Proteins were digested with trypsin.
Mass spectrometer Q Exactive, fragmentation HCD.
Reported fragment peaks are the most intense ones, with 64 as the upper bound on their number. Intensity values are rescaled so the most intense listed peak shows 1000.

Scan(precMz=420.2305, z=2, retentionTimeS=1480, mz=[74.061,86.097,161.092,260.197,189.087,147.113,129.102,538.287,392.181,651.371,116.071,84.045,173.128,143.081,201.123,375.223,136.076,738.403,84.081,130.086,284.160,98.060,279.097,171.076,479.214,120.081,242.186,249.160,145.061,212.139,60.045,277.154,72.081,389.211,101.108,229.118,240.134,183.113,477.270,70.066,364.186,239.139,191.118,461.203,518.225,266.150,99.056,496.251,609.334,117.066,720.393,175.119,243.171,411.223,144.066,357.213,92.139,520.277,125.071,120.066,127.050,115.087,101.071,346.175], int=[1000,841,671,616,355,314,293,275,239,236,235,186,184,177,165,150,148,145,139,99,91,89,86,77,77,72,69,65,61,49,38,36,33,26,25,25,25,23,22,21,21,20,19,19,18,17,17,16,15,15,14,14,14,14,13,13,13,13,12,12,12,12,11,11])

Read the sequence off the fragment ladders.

The precursor ion at m/z 420.2305 carries charge 2+, so its neutral mass is 838.446 Da.

Stepping through the y ions from the C-terminus, beginning from water plus a proton (19.018):
y1 147.113: +128.095 = K
y2 260.197: +113.084 = L/I
y3 375.223: +115.026 = D
y4 538.287: +163.064 = Y
y5 651.371: +113.084 = L/I
MH+ - last y ion: 188.08 = possibly S + T

The steps fix <188.08>LYDLK, where a mass stands for residues that they leave open. Read L as L or I.

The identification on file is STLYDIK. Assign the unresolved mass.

ST accounts for the 188.08 gap (calc. 188.080).
Its calculated mass is 838.444 Da, and the precursor gives 838.446.

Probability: 95%
Fragment assignments: 60.05: a1 | 74.06: imm. T | 84.08: imm. K-NH3 | 86.10: imm. L/I | 101.11: imm. K | 129.10: y1-H2O | 130.09: y1-NH3 | 136.08: imm. Y | 147.11: y1 | 161.09: a2 | 171.08: b2-H2O | 189.09: b2 | 201.12: internal DI-CO | 229.12: internal DI | 242.19: y2-H2O | 243.17: y2-NH3 | 249.16: internal LY-CO | 260.20: y2 | 277.15: internal LY | 279.10: internal YD | 284.16: b3-H2O | 357.21: y3-H2O | 375.22: y3 | 392.18: internal LYD | 411.22: prec-H2O(2+) | 520.28: y4-H2O | 538.29: y4 | 651.37: y5